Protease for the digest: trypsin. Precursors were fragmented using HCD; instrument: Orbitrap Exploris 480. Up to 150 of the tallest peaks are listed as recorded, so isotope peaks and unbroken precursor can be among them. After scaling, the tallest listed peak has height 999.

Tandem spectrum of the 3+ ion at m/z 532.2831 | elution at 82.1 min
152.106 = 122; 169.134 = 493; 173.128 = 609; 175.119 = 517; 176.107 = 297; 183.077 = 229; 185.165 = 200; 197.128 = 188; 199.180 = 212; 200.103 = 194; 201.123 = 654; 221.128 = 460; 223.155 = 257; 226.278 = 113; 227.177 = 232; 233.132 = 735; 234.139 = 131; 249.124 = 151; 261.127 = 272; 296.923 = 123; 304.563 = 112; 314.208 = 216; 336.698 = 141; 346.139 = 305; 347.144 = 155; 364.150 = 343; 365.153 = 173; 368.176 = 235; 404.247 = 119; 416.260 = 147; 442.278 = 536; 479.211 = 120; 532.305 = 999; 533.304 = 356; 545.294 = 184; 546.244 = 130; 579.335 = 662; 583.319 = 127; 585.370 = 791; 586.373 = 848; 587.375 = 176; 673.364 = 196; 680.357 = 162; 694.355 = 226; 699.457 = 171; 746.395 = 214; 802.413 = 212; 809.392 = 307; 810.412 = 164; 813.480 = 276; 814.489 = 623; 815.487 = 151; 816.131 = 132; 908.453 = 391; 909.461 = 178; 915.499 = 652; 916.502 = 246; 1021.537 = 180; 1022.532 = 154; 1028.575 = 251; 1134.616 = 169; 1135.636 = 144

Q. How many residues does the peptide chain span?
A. It has 13 residues.

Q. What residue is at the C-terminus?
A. R = arginine.

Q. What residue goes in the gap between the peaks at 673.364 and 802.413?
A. Taking the difference yields 129.049, in agreement with glutamate (E), residue mass 129.043.

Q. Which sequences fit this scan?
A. AQVMHIIEQEIQR
Conf.: high, 99%

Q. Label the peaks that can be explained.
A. y1 (175.119), y3 (416.260), y5 (673.364), y6 (802.413), y7 (915.499), y8 (1028.575), y9^2 (583.319), b2 (200.103), b6 (680.357), b2-NH3 (183.077), y7 13C (916.502)
Another precursor seems to contribute: M(ox)ITVLIVDDHPAVR, charge 3, m/z 532.29; its peaks: b2 (261.127), y4 (442.278), y5 (579.335), y7 (809.392), y8 (908.453), y9 (1021.537)